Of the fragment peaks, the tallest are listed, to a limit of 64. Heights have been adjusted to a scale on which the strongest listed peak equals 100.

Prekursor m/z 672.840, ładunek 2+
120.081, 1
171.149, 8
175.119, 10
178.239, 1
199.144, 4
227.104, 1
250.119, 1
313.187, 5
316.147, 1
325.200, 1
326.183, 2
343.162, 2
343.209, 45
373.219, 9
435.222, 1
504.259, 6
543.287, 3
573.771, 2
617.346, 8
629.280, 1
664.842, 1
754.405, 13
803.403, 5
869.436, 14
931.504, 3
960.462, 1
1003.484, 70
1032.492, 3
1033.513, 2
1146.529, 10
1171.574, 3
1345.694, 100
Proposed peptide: VVNYN(deam)HLMPTR (prob. 99%)
Modified residues: deamidation on N5; Formula: C59H93N17O17S; Backbone bonds with an ion: 8 of 10; Precursor neutral mass: 1343.665 Da
Marked peaks:
120.081, 1 <unknown>
171.149, 8 <a2>
175.119, 10 <y1>
178.239, 1 <unknown>
199.144, 4 <b2>
227.104, 1 <unknown>
250.119, 1 <unknown>
313.187, 5 <b3>
316.147, 1 <unknown>
325.200, 1 <unknown>
326.183, 2 <unknown>
343.162, 2 <unknown>
343.209, 45 <unknown>
373.219, 9 <y3>
435.222, 1 <y7++>
504.259, 6 <y4>
543.287, 3 <unknown>
573.771, 2 <y9++>
617.346, 8 <y5>
629.280, 1 <unknown>
664.842, 1 <unknown>
754.405, 13 <y6>
803.403, 5 <unknown>
869.436, 14 <y7>
931.504, 3 <unknown>
960.462, 1 <unknown>
1003.484, 70 <unknown>
1032.492, 3 <y8>
1033.513, 2 <unknown>
1146.529, 10 <y9>
1171.574, 3 <unknown>
1345.694, 100 <unknown>

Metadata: The study covers Spodoptera frugiperda and Trichoplusia ni. Recorded for this sample: strain: High Five; material: cells; extract: tryptic peptides, high pH reversed-phase prefractionated; method: MaxQuant Andromeda peak list, HCD FTMS. Protein cleavage by trypsin. Where isotope peaks gave a fragment's charge, it was converted to its singly charged m/z.